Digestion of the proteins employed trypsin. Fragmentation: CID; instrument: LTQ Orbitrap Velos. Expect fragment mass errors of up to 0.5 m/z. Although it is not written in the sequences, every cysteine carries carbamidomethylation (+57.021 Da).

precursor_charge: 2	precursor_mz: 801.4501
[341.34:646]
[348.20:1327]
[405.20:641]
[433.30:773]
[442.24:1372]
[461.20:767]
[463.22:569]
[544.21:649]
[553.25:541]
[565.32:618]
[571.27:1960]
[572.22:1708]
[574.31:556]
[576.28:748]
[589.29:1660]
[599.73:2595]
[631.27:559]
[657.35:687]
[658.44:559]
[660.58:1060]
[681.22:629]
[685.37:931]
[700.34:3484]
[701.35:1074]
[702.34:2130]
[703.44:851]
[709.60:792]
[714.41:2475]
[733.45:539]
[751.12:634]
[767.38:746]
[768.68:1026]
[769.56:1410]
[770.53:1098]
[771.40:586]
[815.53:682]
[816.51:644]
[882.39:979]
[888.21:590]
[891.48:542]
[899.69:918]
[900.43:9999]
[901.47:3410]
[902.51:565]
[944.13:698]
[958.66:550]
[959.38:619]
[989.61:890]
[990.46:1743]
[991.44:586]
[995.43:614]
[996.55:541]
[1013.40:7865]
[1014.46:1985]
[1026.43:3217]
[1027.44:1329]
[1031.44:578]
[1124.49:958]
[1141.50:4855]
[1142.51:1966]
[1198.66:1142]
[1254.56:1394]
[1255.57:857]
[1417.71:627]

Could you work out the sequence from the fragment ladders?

The precursor m/z of 801.4501 at charge 2+ translates to a neutral mass of 1600.886 Da.

The y series goes from the C-terminus, and its starting value is water plus a proton (19.018):
y? 341.34: +322.32 = a gap of unknown composition
y? 442.24: +100.90 = T
y? 700.34: +258.10 = possibly E + E
y? 900.43: +200.09 = a gap that may be A + E, or L/I + S, or T + V (this step gives no order)
y? 1013.40: +112.97 = L/I
y? 1141.50: +128.10 = K/Q
y? 1254.56: +113.06 = L/I
y? 1417.71: +163.15 = Y
Beyond the last y ion, up to the whole peptide (MH+): 184.18 = a gap that may be A + L/I, or P + S (this step gives no order)

We read the b series from the N-terminus, starting from a proton (1.007):
b? 348.20: +347.19 = a gap of unknown composition
b? 461.20: +113.00 = L/I
b? 589.29: +128.09 = K/Q
b? 702.34: +113.05 = L/I
b? 815.53: +113.19 = L/I
b? 902.51: +86.98 = S
b? 1031.44: +128.93 = E

b 1031.44 plus y 442.24 differs from the neutral mass plus two protons by 129.22 = E

From these steps alone: (184.18 Da)YL(K/Q)LLSEET(322.32 Da). Leu and Ile weigh the same, so both are written L.

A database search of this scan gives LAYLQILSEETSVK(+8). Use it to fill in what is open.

Gap 184.18 -> LA (184.121)
Gap 322.32 -> SVK(+8) (322.210)
Calculated mass 1600.880 Da; observed 1600.886 Da.

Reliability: very high, 99%
Peaks accounted for:
341.34	y3
348.20	b3
433.30	a4
442.24	y4
461.20	b4
553.25	y5-H2O
571.27	y5 or b5-H2O
589.29	b5
685.37	b6-NH3
700.34	y6
701.35	y6 13C
702.34	b6
703.44	b6 13C
815.53	b7
882.39	y8-H2O
900.43	y8
901.47	y8 13C
902.51	b8
995.43	y9-H2O
1013.40	y9
1031.44	b9
1124.49	y10-NH3
1141.50	y10
1142.51	y10 13C
1254.56	y11
1255.57	y11 13C
1417.71	y12